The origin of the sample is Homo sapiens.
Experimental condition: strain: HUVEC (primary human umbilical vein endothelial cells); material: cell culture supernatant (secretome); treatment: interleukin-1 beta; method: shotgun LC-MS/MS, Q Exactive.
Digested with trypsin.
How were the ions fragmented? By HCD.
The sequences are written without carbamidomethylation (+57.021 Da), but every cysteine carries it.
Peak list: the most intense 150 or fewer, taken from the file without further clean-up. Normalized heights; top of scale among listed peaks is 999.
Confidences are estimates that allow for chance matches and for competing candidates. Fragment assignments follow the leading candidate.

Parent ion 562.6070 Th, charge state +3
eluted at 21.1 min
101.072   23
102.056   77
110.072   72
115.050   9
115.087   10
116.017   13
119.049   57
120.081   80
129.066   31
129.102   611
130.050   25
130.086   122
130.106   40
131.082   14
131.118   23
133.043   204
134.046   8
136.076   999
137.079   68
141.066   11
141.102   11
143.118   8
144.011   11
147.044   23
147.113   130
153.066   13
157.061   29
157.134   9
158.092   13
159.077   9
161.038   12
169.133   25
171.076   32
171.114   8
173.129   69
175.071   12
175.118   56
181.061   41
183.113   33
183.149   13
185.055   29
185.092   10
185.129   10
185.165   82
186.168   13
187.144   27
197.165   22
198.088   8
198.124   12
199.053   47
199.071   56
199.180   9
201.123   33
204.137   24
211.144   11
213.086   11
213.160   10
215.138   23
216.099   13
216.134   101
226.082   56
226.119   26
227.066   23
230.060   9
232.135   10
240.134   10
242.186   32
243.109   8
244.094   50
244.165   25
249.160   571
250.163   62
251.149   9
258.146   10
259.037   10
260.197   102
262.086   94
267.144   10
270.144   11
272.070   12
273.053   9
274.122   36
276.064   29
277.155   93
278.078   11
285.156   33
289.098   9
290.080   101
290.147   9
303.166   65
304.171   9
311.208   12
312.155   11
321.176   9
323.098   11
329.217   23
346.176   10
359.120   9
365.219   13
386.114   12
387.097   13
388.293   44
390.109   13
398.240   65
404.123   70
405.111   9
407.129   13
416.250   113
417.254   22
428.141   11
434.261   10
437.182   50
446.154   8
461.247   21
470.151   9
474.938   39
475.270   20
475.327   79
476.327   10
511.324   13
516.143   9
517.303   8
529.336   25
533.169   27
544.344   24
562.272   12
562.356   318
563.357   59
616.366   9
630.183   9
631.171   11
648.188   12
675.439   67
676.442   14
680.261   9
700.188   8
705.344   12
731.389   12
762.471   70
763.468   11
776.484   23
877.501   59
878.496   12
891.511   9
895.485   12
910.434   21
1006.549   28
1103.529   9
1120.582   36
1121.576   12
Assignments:
mz,ion
147.113,y1 +K
260.197,y2 +L
388.293,y3 +K
475.327,y4 +S
675.439,y6 +IS
762.471,y7 +S
877.501,y8 +D
1006.549,y9 +Q[Deamidated]
1120.582,y10 +N
277.155,b2 +YI
437.182,b3 +C
129.102,y1-18
130.086,y1-17
242.186,y2-18
544.344,y5-18
329.217,y6-18^2
249.160,a2
157.061,int(SS-18)
173.129,int(SI-28)
175.071,int(SS)
183.113,int(SI-18)
198.124,int(SK-18)
201.123,int(SI)
216.099,int(EN-28)
216.134,int(SK)
226.082,int(EN-18)
244.094,int(EN)
262.086,int(CE-28)
272.070,int(CE-18)
274.122,int(IC)
285.156,int(SSK-18)
290.080,int(CE)
303.166,int(SSK)
359.120,int(NQ[Deamidated]D)
386.114,int(CEN-18)
404.123,int(CEN)
416.250,int(ISSK)
446.154,int(NQ[Deamidated]DS)
533.169,int(CENQ[Deamidated])
102.056,immonium E
133.043,immonium C(cam)
136.076,immonium Y
130.106,y1-18 M+1
134.046,immonium C(cam) M+1
137.079,immonium Y M+1
250.163,a2 M+1
304.171,int(SSK) M+1
417.254,int(ISSK) M+1
476.327,y4 M+1
676.442,y6 M+1
763.468,y7 M+1
1121.576,y10 M+1
Candidate sequences:
* YICENQ[Deamidated]DSISSKLK, 70%
* YICEN[Deamidated]QDSISSKLK, 30%
Protein: Albumin (ALB, P02768)
Species: Homo sapiens